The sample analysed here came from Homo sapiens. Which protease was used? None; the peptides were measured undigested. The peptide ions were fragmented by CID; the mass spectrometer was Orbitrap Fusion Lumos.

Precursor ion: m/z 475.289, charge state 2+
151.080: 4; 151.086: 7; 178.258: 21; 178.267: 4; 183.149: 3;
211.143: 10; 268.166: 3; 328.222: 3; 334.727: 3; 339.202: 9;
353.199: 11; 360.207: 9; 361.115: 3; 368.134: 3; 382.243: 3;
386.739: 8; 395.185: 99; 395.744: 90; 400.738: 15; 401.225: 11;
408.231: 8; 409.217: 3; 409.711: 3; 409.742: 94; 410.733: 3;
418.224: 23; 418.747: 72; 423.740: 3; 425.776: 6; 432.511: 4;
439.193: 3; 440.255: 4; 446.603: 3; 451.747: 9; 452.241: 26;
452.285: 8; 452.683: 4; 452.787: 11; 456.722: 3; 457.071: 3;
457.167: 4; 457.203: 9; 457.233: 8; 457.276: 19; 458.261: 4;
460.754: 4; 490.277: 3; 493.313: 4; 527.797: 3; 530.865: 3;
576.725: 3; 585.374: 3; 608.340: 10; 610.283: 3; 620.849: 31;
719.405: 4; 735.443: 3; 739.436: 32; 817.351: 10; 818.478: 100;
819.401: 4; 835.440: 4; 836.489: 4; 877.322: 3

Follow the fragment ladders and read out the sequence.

From precursor m/z 475.289 and charge 2+, the neutral mass comes to 948.563 Da.

y series | from C-terminus | start H2O + H+ (19.018):
y ion 328.222: +309.204 = an unassigned stretch
y ion 739.436: +411.214 = an unassigned stretch
y ion 836.489: +97.053 = P
MH+ exceeds the last y ion by 113.08, corresponding to L/I

Starting from a proton (1.007), the b series reads from the N-terminus:
b2 211.143: +210.136 = a gap that fits L/I + P (order open)
b3 268.166: +57.023 = G
b5 493.313: +225.147 = a gap that fits K + P (order open)
b7 719.405: +226.092 = a gap that fits E + P (order open)
b8 818.478: +99.073 = V
End of the b ladder to MH+ - H2O: 113.08 = L/I

The complement of y 328.222 lies 129.04 from b 493.313: E
The complement of y 328.222 lies 97.05 from b 719.405: P

So far the sequence reads LPG[225.147]EPVL, with masses in place of the unread parts. Any L could be I.

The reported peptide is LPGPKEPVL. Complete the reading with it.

225.147: PK, 225.148 by calculation
Whole peptide: calculated 948.564 Da, measured 948.563.

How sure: 0.99
Peak labels: 183.149 -> a2 | 211.143 -> b2 | 268.166 -> b3 | 328.222 -> y3 | 360.207 -> b7++ | 400.738 -> b8-H2O++ | 401.225 -> b8-NH3++ | 409.742 -> b8++ | 418.747 -> y8++ | 493.313 -> b5 | 719.405 -> b7 | 739.436 -> y7 | 818.478 -> b8 | 836.489 -> y8